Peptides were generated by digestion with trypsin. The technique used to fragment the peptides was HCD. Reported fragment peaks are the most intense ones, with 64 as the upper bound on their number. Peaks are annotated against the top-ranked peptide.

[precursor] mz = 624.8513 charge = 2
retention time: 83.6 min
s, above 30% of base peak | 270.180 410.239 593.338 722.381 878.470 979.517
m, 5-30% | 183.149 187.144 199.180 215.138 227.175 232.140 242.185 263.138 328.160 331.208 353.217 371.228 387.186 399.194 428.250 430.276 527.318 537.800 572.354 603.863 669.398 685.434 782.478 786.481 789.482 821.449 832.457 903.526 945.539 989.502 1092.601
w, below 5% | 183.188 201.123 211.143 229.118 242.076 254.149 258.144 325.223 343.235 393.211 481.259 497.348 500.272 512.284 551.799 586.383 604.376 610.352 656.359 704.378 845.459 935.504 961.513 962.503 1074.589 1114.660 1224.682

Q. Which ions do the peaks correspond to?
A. 232.140 (y(2) +GR), 331.208 (y(3) +V), 430.276 (y(4) +V), 593.338 (y(5) +Y), 722.381 (y(6) +E), 821.449 (y(7) +V), 878.470 (y(8) +G), 979.517 (y(9) +T), 1092.601 (y(10) +L), 270.180 (b(2) +[+43.0058]-LL), 371.228 (b(3) +T), 428.250 (b(4) +G), 527.318 (b(5) +V), 656.359 (b(6) +E), 1074.589 (b(10)), 961.513 (y(9)-H2O), 481.259 (y(9)-H2O++), 537.800 (y(10)-H2O++), 353.217 (b(3)-H2O), 410.239 (b(4)-H2O), 242.185 (a(2)), 343.235 (a(3)), 187.144 (int(LT-CO)), 201.123 (int(VE-CO)), 215.138 (int(LT)), 229.118 (int(VE)), 258.144 (int(TGV)), 263.138 (int(YV)), 387.186 (int(TGVE))

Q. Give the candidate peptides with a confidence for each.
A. [+43.0058]-LLTGVEYVVGR
Posterior probability: 99%

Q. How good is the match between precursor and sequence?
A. Calculation gives m/z 624.8510, hence an error of +0.5 ppm.

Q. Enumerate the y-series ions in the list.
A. y2, y3, y4, y5, y6, y7, y8, y9 and y10.